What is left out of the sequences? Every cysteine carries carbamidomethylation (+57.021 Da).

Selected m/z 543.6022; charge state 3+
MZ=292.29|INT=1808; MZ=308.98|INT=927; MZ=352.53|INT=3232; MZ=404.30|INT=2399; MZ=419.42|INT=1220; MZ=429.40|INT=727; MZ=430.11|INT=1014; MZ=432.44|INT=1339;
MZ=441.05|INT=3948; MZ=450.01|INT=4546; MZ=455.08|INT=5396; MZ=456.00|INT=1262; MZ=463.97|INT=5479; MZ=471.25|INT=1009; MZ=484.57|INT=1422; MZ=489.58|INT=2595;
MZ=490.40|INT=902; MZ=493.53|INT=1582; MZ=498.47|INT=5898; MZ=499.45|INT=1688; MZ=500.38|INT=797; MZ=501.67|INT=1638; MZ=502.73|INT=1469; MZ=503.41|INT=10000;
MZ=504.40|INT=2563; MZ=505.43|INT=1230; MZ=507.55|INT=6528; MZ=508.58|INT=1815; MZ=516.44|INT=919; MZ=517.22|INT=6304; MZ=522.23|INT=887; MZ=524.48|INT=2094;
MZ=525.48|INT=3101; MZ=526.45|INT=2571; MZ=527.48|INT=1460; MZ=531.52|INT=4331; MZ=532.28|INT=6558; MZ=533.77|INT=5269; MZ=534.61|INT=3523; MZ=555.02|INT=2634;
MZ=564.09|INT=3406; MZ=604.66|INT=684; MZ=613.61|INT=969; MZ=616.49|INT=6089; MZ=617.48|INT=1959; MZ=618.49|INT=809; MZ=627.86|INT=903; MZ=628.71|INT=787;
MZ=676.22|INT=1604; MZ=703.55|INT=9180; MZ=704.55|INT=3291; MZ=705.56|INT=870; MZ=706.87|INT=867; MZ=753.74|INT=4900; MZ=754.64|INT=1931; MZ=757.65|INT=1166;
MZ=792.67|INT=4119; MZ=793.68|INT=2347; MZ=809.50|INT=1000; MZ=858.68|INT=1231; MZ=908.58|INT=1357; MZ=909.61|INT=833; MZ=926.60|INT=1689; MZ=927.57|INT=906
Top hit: no peptide assigned
Measured neutral mass: 1627.785 Da

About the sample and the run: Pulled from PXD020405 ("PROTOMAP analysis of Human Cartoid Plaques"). This sample is of Homo sapiens origin. The sample: material: carotid atherosclerotic plaque tissue; clinical group: carotid atherosclerosis; method: SDS-PAGE in-gel tryptic digest, label-free LC-MS/MS; fraction: gel band 6. Protease used: trypsin. Tandem mass spectra were obtained by CID. Fragment m/z values are accurate only to about 0.5.